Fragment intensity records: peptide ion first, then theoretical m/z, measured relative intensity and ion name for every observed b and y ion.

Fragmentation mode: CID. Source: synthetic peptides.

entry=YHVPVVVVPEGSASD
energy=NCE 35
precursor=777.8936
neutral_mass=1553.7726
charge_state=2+
[301.130,20] b2+
[400.198,70] b3+
[436.167,10] y5+
[565.210,10] y6+
[596.319,70] b5+
[632.340,30] b12++
[662.263,1000] y7+
[667.859,40] b13++
[695.388,120] b6+
[696.362,50] y14++
[711.375,90] b14++
[761.331,330] y8+
[794.456,270] b7+
[860.400,80] y9+
[893.524,960] b8+
[959.468,80] y10+
[990.577,20] b9+
[1119.620,40] b10+
[1155.589,40] y12+
[1263.673,20] b12+
[1334.710,20] b13+

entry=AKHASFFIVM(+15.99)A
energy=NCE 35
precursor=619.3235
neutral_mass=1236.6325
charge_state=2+
[200.139,20] b2+
[237.090,200] y2+
[336.159,200] y3+
[337.198,30] b3+
[408.235,80] b4+
[449.243,60] y4+
[451.748,20] b8++
[495.267,60] b5+
[501.282,150] b9++
[519.758,20] y9++
[574.800,1000] b10++
[583.805,60] y10++
[596.311,230] y5+
[642.336,140] b6+
[743.380,60] y6+
[789.404,160] b7+
[830.412,70] y7+
[901.449,20] y8+
[902.488,410] b8+
[1001.557,560] b9+
[1038.508,90] y9+

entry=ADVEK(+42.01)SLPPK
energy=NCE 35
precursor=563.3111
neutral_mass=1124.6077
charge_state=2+
[244.166,70] y2+
[286.140,40] b3+
[336.664,10] b6++
[341.218,1000] y3+
[415.182,30] b4+
[420.745,40] y7++
[454.302,50] y4+
[470.279,150] y8++
[527.793,40] y9++
[541.334,120] y5+
[585.288,50] b5+
[672.320,40] b6+
[711.440,70] y6+
[785.404,510] b7+
[840.483,100] y7+
[882.457,40] b8+
[939.551,30] y8+
[979.509,30] b9+

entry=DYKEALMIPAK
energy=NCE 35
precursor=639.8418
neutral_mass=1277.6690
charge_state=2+
[218.150,20] y2+
[315.203,380] y3+
[407.193,30] b3+
[428.287,130] y4+
[500.797,440] y9++
[536.235,130] b4+
[559.327,150] y5+
[582.328,1000] y10++
[607.272,100] b5+
[672.411,140] y6+
[720.356,70] b6+
[743.448,330] y7+
[851.397,100] b7+
[872.491,520] y8+
[964.481,280] b8+
[1000.586,60] y9+
[1132.571,40] b10+

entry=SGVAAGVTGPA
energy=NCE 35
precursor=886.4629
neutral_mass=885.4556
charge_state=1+
[345.177,81] y4+
[386.203,68] b5+
[443.225,108] b6+
[444.245,68] y5+
[501.267,149] y6+
[542.293,689] b7+
[572.304,216] y7+
[643.341,743] y8+
[700.362,1000] b9+
[742.409,27] y9+
[797.415,567] b10+
[799.431,27] y10+

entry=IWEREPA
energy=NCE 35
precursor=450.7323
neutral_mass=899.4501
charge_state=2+
[187.108,130] y2+
[300.171,430] b2+
[301.151,50] y5++
[316.150,10] y3+
[357.682,10] b5++
[394.190,130] y6++
[406.208,60] b6++
[429.213,80] b3+
[472.251,100] y4+
[585.314,20] b4+
[601.294,1000] y5+
[714.357,150] b5+
[787.373,160] y6+